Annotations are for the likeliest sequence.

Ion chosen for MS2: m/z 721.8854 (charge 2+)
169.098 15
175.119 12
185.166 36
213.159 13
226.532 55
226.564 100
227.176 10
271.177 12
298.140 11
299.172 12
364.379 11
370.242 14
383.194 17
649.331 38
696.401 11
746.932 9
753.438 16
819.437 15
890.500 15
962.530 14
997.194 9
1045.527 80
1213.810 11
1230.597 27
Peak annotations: 175.119 (y(1) +R) | 649.331 (y(5)) | 819.437 (y(7) +AV) | 1045.527 (y(9) +PE) | 1230.597 (y(12) +GGA) | 213.159 (b(2) +LV) | 185.166 (a(2)) | 298.140 (internal-APE) | 383.194 (internal-AVPD)
Peptide call: LVGGAPEAVPDVYR
Match probability: 90%
Calculated monoisotopic mass: 1441.7565 Da
Mass error: -0.2 ppm
Matched intensity: 44%
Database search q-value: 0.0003
Observed mass: 1441.756 Da

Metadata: Sample species: Fomitopsis pinicola. Digestion: trypsin. Instrument of acquisition: Orbitrap Exploris 480.